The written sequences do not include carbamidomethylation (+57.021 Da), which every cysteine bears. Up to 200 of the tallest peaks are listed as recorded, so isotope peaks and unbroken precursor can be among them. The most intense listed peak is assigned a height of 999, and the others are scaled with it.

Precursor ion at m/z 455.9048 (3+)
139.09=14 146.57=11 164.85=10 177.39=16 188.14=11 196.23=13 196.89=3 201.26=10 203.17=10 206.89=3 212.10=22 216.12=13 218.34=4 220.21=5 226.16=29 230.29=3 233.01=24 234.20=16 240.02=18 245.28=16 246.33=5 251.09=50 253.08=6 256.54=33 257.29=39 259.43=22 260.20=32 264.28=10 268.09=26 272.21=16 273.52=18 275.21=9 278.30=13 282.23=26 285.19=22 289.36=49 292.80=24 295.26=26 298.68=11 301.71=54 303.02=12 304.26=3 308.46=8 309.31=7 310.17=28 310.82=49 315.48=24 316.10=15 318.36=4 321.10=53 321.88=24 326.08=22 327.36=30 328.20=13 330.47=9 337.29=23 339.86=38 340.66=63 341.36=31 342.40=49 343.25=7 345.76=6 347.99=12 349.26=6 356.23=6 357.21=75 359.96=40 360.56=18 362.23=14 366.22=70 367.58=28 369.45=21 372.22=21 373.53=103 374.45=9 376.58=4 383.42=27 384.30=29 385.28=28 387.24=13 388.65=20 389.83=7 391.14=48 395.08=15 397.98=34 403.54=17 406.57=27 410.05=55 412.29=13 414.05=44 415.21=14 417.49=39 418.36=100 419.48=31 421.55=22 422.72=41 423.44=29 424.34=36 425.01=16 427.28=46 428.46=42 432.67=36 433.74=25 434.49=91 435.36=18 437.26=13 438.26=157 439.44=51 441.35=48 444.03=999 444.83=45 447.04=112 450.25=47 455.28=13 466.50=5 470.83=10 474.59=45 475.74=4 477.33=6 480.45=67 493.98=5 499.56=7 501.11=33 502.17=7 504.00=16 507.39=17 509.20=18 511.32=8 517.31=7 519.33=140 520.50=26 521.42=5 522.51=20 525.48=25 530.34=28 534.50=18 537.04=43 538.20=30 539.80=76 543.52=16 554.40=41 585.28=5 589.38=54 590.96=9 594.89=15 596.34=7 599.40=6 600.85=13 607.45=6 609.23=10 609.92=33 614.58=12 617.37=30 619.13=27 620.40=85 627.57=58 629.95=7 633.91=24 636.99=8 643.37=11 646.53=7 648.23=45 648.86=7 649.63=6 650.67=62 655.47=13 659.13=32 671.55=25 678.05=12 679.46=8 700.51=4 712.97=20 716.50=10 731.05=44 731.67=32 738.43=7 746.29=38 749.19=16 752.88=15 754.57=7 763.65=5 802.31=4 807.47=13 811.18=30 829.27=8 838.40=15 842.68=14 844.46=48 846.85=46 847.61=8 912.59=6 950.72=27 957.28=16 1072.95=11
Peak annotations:
y2 +NR: 289.36
y3 +E: 418.36
y4 +T: 519.33
y5 +T: 620.40
b5: 617.37
b6++ or b3-H2O: 373.53
y3 13C: 419.48
y4 13C: 520.50
Assignment: FKDILETTENR
Assignment confidence: near certain
Formula: C59H96N16O21; Cleavages seen: 5 of 10; Source protein: Small ribosomal subunit protein uS4 (rpsD, A0A1F2PLW5); Organism: Acetobacterium wieringae; Precursor neutral mass: 1364.693 Da; Order taken from the database: F1-L5, N10-R11

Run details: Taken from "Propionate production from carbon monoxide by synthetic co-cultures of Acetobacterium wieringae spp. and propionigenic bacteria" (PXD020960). The study covers Acetobacterium wieringae and Anaerotignum neopropionicum DSM 3847. The sample: strain: Acetobacterium wieringae strain JM + Anaerotignum neopropionicum DSM 3847; material: cell pellet; treatment: carbon monoxide with 20 mM acetate; medium: basal medium with 1 mM formate, 0.1 g/L yeast extract, 20 mM acetate, CO/N2/CO2 (50:30:20) headspace; time: day 15; extract: SDS lysate, in-gel trypsin digest; fraction: gel slice 2. The peptides come from proteins digested with trypsin. Measured on LTQ Orbitrap (CID). Fragments were measured at unit resolution, so match them within 0.5 m/z.